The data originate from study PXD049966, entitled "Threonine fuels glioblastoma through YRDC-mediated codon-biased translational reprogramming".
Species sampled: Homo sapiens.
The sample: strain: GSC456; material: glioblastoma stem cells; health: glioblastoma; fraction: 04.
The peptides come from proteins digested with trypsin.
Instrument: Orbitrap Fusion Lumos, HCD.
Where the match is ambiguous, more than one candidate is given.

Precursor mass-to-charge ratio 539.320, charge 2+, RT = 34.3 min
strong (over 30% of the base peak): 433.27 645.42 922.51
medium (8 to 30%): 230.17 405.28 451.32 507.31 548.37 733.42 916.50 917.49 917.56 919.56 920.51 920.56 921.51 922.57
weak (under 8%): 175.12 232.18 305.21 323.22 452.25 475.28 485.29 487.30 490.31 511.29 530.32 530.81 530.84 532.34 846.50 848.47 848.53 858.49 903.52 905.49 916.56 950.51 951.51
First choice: [TMTpro]-QVSNIGR
Chance of being right: 95%
Modifications: a TMTpro tag on the N-terminus
Molecular formula: C39[13C]7H81N13[15N]2O14
Intensity explained: 24%
Bonds covered: 5 of 6
Organism: Homo sapiens
Marked peaks:
mz,ion
175.12,y1
305.21,intact tag
405.28,a1
433.27,b1
530.32,parent-H2O^2
530.81,parent-NH3^2
532.34,b2
733.42,b4
846.50,b5
903.52,b6